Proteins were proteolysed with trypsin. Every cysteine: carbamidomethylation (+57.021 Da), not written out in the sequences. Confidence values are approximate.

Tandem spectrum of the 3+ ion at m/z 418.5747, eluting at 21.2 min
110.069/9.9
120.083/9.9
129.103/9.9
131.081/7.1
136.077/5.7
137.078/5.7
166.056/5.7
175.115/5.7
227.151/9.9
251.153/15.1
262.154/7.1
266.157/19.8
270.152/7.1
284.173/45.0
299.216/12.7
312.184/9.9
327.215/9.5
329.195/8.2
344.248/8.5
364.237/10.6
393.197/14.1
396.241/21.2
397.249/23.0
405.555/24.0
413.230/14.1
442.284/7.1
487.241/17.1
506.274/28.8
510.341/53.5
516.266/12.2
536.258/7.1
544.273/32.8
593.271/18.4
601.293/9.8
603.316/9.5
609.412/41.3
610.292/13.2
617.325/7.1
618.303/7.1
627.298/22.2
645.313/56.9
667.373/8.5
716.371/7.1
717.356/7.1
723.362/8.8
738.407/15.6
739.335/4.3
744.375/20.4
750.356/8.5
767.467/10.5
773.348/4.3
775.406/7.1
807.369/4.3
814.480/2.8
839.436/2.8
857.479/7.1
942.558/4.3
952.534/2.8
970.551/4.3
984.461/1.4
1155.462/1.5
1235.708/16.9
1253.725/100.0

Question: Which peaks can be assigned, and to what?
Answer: 284.173 y2 +HK | 397.249 y3 +I | 510.341 y4 +L | 609.412 y5 +V | 767.467 y7 +GT | 327.215 b3 +RGL | 487.241 b4 +C | 544.273 b5 +G | 645.313 b6 +T | 744.375 b7 +V | 857.479 b8 +L | 970.551 b9 +I | 129.103 y1-H2O | 266.157 y2-H2O | 627.298 b6-H2O | 839.436 b8-H2O | 952.534 b9-H2O | 299.216 a3 | 516.266 a5 | 617.325 a6 | 942.558 a9 | 1253.725 parent | 251.153 internal-IH | 364.237 internal-LIH | 110.069 imm. H

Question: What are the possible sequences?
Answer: RGLCGTVLIHK (prob. 0.99)

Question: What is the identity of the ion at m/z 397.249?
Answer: m/z 397.249 represents y3, namely the last 3 residues (IHK), charge 1+.

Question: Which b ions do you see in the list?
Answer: b3, b4, b5, b6, b7, b8 and b9.